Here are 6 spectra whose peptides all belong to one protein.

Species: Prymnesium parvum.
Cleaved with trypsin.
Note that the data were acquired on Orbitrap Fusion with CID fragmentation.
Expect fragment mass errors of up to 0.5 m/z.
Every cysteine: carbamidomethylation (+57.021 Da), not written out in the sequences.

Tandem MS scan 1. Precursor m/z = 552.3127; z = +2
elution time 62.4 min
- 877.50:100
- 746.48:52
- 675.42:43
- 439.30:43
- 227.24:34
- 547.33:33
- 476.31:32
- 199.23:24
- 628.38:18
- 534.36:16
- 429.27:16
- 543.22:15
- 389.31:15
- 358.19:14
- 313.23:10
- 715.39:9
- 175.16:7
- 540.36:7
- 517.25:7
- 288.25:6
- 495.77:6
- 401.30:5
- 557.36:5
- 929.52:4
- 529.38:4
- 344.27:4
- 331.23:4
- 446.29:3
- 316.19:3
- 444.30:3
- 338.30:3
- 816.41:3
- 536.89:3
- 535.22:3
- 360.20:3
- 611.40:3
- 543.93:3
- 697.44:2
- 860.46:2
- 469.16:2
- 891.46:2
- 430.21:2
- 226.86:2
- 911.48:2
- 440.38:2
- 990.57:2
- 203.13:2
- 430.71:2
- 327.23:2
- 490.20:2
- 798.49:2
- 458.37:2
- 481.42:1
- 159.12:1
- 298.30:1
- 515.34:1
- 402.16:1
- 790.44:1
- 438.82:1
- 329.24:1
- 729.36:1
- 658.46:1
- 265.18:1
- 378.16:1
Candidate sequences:
#1 LLMAQASTLR, near certain, 99%
Annotated peaks: [(175.16, "y1"), (199.23, "a2"), (227.24, "b2"), (288.25, "y2"), (338.30, "y6(2+)"), (358.19, "b3"), (389.31, "y3"), (401.30, "a4"), (429.27, "b4"), (430.21, "b4 13C"), (439.30, "y8(2+)"), (476.31, "y4"), (495.77, "y9(2+)"), (540.36, "b5-17"), (543.22, "p-18(2+)"), (547.33, "y5"), (557.36, "b5"), (611.40, "b6-17"), (628.38, "b6"), (675.42, "y6"), (697.44, "b7-18"), (715.39, "b7"), (746.48, "y7"), (816.41, "b8"), (860.46, "y8-17"), (877.50, "y8"), (911.48, "b9-18"), (929.52, "b9")]

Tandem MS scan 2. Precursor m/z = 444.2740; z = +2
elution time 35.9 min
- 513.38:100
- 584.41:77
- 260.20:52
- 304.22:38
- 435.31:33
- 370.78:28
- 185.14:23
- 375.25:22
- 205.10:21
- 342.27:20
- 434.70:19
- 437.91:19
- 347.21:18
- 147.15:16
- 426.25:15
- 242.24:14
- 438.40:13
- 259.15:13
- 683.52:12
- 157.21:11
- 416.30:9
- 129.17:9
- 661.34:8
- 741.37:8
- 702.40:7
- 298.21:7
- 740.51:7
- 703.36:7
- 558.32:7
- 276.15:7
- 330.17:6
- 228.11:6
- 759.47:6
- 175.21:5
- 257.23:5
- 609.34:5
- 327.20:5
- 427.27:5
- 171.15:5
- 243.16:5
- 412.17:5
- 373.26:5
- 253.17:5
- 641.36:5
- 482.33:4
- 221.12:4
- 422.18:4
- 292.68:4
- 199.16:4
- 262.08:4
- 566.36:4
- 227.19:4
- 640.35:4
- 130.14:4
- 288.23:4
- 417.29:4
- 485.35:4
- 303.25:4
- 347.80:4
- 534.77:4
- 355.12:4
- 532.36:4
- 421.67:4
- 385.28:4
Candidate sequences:
#1 FGVAPLRK, near certain, 99%
Annotated peaks: [(129.17, "y1-18"), (147.15, "y1"), (205.10, "b2"), (257.23, "y4(2+)"), (276.15, "a3"), (303.25, "y2"), (304.22, "b3"), (342.27, "y6(2+)"), (347.21, "a4"), (370.78, "y7(2+)"), (375.25, "b4"), (416.30, "y3"), (435.31, "p-18(2+)"), (513.38, "y4"), (566.36, "y5-18"), (584.41, "y5"), (683.52, "y6"), (740.51, "y7"), (741.37, "b7")]

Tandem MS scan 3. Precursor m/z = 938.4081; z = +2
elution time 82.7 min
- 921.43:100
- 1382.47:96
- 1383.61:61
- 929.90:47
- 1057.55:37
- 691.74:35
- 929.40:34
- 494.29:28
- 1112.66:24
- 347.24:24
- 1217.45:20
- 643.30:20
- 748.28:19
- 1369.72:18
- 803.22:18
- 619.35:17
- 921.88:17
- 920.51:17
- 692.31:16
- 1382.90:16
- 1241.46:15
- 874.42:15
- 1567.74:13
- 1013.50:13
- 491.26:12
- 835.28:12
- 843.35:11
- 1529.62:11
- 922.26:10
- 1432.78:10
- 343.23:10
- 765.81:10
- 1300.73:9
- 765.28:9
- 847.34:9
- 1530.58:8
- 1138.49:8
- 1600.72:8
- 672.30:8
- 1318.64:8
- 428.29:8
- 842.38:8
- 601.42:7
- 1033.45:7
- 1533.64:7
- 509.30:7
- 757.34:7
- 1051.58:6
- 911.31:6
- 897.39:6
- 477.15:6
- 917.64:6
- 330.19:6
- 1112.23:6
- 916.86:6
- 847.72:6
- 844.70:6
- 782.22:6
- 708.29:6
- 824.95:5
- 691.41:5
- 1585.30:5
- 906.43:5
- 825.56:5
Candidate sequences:
#1 QFAFPM(ox)STDYAEEPAR, near certain, 99%
Annotated peaks: [(330.19, "b3-17"), (343.23, "y3"), (347.24, "b3"), (477.15, "b4-17"), (494.29, "b4"), (601.42, "y5"), (643.30, "y11(2+)"), (672.30, "y6"), (691.74, "y12(2+)"), (765.81, "y13(2+)"), (825.56, "b7"), (835.28, "y7"), (874.42, "y15(2+)"), (929.40, "p-18(2+)"), (1013.50, "a9"), (1033.45, "y9-18"), (1051.58, "y9"), (1138.49, "y10"), (1382.47, "y12"), (1529.62, "y13"), (1530.58, "y13 13C"), (1533.64, "b13"), (1600.72, "y14")]

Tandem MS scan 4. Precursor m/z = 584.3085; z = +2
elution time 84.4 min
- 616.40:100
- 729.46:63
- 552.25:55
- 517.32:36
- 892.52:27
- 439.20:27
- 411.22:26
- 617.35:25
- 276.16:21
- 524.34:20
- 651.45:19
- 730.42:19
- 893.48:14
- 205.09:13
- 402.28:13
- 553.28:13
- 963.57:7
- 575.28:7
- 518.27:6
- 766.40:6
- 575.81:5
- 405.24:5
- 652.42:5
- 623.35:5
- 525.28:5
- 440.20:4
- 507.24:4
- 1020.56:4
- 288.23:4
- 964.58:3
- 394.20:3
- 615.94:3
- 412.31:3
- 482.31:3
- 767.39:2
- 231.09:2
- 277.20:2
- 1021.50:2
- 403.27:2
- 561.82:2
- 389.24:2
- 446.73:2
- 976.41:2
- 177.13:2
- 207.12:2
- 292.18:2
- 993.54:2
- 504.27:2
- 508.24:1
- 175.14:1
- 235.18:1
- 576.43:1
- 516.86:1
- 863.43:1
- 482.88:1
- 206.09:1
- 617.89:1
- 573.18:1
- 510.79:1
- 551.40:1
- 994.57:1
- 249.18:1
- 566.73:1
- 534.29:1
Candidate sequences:
#1 FGAYIVDNLR, near certain, 99%
Annotated peaks: [(205.09, "b2"), (276.16, "b3"), (288.23, "y2"), (402.28, "y3"), (403.27, "y3 13C"), (411.22, "a4"), (439.20, "b4"), (440.20, "b4 13C"), (482.31, "y8(2+)"), (517.32, "y4"), (518.27, "y4 13C"), (524.34, "a5"), (552.25, "b5"), (553.28, "b5 13C"), (575.28, "p-18(2+)"), (616.40, "y5"), (617.35, "y5 13C"), (623.35, "a6"), (651.45, "b6"), (652.42, "b6 13C"), (729.46, "y6"), (730.42, "y6 13C"), (766.40, "b7"), (767.39, "b7 13C"), (892.52, "y7"), (893.48, "y7 13C"), (963.57, "y8"), (964.58, "y8 13C"), (993.54, "b9"), (994.57, "b9 13C"), (1020.56, "y9"), (1021.50, "y9 13C")]

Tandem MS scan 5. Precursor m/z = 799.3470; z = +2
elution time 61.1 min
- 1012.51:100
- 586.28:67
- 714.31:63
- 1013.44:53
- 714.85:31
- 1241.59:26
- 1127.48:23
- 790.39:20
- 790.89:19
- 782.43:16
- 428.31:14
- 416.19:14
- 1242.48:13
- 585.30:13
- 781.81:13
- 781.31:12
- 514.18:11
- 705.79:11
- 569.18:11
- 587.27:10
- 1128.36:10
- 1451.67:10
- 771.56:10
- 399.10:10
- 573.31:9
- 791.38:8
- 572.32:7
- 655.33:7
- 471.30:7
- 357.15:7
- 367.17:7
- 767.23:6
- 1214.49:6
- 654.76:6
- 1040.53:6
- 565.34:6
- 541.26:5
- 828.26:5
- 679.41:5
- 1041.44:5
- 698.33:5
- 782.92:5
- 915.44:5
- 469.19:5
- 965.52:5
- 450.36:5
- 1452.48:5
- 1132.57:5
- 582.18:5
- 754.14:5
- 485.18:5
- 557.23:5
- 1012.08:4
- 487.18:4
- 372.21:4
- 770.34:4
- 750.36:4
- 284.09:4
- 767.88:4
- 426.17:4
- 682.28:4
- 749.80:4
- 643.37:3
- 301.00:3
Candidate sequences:
#1 VAWNDPSNEAM(ox)GYK, near certain, 99%
Annotated peaks: [(357.15, "b3"), (367.17, "y3"), (471.30, "b4"), (514.18, "y4"), (569.18, "b5-17"), (585.30, "y5"), (586.28, "b5"), (587.27, "b5 13C"), (655.33, "a6"), (714.31, "y6"), (749.80, "y13(2+)"), (770.34, "b7"), (790.39, "p-18(2+)"), (828.26, "y7"), (915.44, "y8"), (1012.51, "y9"), (1127.48, "y10"), (1128.36, "y10 13C"), (1214.49, "b11-17"), (1241.59, "y11"), (1242.48, "y11 13C"), (1451.67, "b13"), (1452.48, "b13 13C")]

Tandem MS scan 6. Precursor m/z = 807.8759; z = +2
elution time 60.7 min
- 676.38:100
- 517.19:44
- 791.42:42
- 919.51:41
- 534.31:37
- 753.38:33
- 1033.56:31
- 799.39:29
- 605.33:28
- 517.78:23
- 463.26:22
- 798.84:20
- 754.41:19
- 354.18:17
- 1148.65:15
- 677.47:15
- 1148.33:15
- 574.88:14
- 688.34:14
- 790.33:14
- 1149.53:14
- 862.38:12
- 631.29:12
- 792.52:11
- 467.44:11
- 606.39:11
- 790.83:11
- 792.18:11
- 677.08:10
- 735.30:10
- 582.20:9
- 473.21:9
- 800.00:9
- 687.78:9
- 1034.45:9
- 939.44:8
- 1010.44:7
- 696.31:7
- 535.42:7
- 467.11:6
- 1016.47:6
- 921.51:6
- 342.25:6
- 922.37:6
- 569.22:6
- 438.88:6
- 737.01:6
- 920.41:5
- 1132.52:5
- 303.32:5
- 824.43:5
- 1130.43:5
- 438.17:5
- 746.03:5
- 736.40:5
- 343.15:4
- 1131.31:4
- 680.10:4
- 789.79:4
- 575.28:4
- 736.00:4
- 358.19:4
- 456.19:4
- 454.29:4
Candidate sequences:
#1 (pyro)-QELLDNGADAAACKR, near certain, 99%
Annotated peaks: [(303.32, "y2"), (354.18, "b3"), (463.26, "y3"), (517.19, "y10(2+)"), (534.31, "y4"), (535.42, "y4 13C"), (574.88, "y11(2+)"), (582.20, "b5"), (605.33, "y5"), (606.39, "y5 13C"), (631.29, "y12(2+)"), (676.38, "y6"), (688.34, "y13(2+)"), (696.31, "b6"), (735.30, "b7-18"), (753.38, "b7"), (754.41, "b7 13C"), (791.42, "y7"), (798.84, "p-18(2+)"), (824.43, "b8"), (862.38, "y8"), (919.51, "y9"), (920.41, "y9 13C"), (921.51, "b9-18"), (939.44, "b9"), (1010.44, "b10"), (1016.47, "y10-17"), (1033.56, "y10"), (1034.45, "y10 13C"), (1130.43, "y11-18"), (1131.31, "y11-18 13C"), (1148.65, "y11"), (1149.53, "y11 13C")]

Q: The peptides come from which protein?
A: Acetyl-CoA carboxylase (AB1Y20_014521, A0AB34IBJ9).